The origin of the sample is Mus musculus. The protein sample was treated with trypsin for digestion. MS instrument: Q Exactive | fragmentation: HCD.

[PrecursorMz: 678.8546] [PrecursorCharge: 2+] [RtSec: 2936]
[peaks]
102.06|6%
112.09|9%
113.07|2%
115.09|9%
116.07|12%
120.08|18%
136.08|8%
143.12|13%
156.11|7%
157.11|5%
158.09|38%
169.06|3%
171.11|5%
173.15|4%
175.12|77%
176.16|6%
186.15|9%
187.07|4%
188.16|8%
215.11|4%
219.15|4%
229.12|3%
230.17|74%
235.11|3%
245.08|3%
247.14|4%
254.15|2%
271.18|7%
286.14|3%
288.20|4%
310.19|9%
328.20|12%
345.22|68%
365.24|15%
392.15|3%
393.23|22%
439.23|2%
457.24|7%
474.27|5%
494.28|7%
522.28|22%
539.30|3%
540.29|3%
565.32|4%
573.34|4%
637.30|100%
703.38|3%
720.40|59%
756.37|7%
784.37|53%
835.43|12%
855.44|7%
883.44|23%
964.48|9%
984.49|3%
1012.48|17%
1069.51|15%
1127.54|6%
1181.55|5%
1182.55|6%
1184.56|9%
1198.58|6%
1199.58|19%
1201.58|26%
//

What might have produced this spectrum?
(tmt)-YEDFVEGLR (confidence 99%)

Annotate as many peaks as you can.
637.30: b3 | 175.12: y1 | 230.17: cleaved tag | 345.22: y3 | 720.40: y6 | 784.37: b4 | 158.09: y1-NH3 | 883.44: b5 | 393.23: b1 | 522.28: b2 | 120.08: F immonium | 1012.48: b6 | 1069.51: b7 | 365.24: a1 | 143.12: internal GL-CO | 328.20: y3-NH3 | 835.43: y7 | 112.09: R-NH3 immonium | 964.48: y8 | 136.08: Y immonium | 494.28: a2 | 855.44: a5 | 271.18: y2-NH3 | 756.37: a4 | 457.24: y4-NH3 | 102.06: E immonium | 474.27: y4 | 171.11: internal GL | 157.11: y1-H2O | 187.07: internal EG | 219.15: internal FV-CO | 288.20: y2 | 573.34: y5 | 247.14: internal FV | 392.15: internal EDF | 286.14: internal VEG | 229.12: internal VE | 245.08: internal ED | 169.06: internal EG-H2O | 984.49: a6 | 703.38: y6-NH3

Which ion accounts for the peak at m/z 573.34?
m/z 573.34 is assigned as y5, that is, the last 5 residues (VEGLR), charge 1+.

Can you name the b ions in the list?
b1, b2, b3, b4, b5, b6 and b7.

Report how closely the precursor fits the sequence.
Theoretical m/z 678.8535; mass error +1.6 ppm.